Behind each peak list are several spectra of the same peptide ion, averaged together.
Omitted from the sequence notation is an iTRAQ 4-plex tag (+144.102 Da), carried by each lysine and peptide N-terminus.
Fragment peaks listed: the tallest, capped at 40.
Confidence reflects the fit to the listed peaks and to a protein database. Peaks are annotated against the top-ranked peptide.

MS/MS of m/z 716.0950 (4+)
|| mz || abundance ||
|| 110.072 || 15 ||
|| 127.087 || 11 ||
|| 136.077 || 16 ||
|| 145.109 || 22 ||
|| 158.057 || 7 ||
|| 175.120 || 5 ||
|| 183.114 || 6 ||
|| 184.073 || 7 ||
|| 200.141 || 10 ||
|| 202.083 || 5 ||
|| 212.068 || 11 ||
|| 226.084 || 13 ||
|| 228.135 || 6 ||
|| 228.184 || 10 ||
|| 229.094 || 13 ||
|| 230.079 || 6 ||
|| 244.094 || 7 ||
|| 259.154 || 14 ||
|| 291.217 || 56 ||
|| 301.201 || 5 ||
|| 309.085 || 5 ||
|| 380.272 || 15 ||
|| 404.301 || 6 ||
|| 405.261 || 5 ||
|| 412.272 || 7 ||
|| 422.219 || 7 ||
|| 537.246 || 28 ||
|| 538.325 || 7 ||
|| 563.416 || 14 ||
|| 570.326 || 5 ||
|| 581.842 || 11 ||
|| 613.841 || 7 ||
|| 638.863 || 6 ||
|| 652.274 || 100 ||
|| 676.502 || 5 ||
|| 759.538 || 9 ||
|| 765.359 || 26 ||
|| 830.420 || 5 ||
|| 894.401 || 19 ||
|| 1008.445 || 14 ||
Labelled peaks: imm(Y) = 136.08 | cleaved tag = 145.11 | int NS-H2O = 184.07 | int NL-CO = 200.14 | int NS = 202.08 | int EN-H2O = 226.08 | int NL = 228.14 | int NN = 229.09 | int DN = 230.08 | int EN = 244.09 | b1 = 259.15 | y1 = 291.22 | y4-CH4SO²⁺ = 380.27 | y4²⁺ = 412.27 | b2 = 422.22 | b3 = 537.25 | y7-CH4SO²⁺ = 538.33 | y2 = 563.42 | y7²⁺ = 570.33 | y8-CH4SO²⁺ = 581.84 | y8²⁺ = 613.84 | b4 = 652.27 | y3 = 676.50 | y4-CH4SO = 759.54 | b5 = 765.36 | b6 = 894.40 | b7 = 1008.45
ID: NYDDIENLGDNNNSSNDM[Oxidation]LKK - 0.99
Molecular formula: C109[13C]9H189N32[15N]3O45S
Matched intensity: 82%
Cleavages seen: 13 of 20
Order not shown by the fragments: L8-N13, S15-D17

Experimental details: organism=Plasmodium falciparum. Fragmentation was carried out by HCD.